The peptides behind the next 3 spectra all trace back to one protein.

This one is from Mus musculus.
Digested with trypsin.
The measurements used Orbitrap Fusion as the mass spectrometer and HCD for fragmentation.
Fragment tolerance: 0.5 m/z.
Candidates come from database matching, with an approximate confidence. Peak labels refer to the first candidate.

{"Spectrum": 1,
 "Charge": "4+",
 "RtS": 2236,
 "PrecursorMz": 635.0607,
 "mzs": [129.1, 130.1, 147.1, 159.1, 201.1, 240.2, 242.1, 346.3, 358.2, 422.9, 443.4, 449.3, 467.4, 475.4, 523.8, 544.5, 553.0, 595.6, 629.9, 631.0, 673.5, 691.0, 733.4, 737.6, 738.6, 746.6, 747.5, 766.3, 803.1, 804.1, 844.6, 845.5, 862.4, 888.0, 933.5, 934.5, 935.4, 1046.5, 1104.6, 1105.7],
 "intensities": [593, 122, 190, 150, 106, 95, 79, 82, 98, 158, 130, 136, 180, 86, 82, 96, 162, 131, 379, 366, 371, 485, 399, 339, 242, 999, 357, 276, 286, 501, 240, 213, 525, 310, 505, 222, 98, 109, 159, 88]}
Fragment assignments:
  147.1 y1
  346.3 y3
  475.4 y4
  733.4 y6
  862.4 y7
  933.5 y8
  467.4 y8++
  1046.5 y9
  523.8 y9++
  766.3 y20+++
  804.1 y21+++
  242.1 b2
  595.6 b10++
  746.6 b13++
  803.1 b14++
  129.1 y1-H2O
  201.1 y2-NH3
  737.6 b13-H2O++
  673.5 b12-H2O++ or y18-H2O+++
  934.5 y8 iso1
Shortlist:
1. KLMEDRIAECSSQLAEEEEKAK - very strong

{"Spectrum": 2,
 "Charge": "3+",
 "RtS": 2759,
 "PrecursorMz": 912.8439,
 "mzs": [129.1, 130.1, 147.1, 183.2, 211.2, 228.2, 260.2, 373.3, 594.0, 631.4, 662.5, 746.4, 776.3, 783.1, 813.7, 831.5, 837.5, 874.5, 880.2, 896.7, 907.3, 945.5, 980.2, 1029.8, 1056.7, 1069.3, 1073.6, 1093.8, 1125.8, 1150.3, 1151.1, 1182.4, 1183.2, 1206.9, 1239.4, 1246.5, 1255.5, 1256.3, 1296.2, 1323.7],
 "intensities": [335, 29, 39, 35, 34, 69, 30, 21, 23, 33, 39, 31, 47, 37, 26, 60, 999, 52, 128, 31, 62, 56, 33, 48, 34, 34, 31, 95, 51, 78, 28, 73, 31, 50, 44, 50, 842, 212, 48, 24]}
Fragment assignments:
  147.1 y1
  260.2 y2
  373.3 y3
  631.4 y5
  746.4 y6
  874.5 y7
  945.5 y8
  1073.6 y9
  594.0 y10++
  980.2 y16++
  1029.8 y17++
  1093.8 y18++
  1150.3 y19++
  1206.9 y20++
  1255.5 y21++
  837.5 y21+++
  880.2 y22+++
  228.2 b2
  776.3 b13++
  896.7 b15++
  1239.4 b21++
  129.1 y1-H2O
  211.2 b2-NH3
  662.5 b6-NH3
Shortlist:
1. VKPLLQVTRQEEELQAKDEELLK - very strong

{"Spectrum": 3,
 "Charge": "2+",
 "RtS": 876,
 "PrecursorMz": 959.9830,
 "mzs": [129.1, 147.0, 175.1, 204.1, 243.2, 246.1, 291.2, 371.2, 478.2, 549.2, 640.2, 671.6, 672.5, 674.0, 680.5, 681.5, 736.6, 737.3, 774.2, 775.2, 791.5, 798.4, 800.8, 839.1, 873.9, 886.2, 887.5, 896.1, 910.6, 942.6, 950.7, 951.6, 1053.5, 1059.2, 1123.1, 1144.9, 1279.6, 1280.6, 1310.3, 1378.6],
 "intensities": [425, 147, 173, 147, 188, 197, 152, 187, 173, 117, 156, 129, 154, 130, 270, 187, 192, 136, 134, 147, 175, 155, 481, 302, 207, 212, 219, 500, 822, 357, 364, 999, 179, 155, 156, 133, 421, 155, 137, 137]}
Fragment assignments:
  147.0 y1
  246.1 y2
  478.2 y4
  549.2 y5
  791.5 y7
  1378.6 y12
  839.1 y15++
  243.2 b2
  371.2 b3
  129.1 y1-H2O
  774.2 y7-NH3
  737.3 y13-H2O++
  950.7 parent-H2O++
Shortlist:
1. NKQGLETDNKELACEVK - very strong

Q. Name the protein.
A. Myosin-10 (Myh10, Q61879).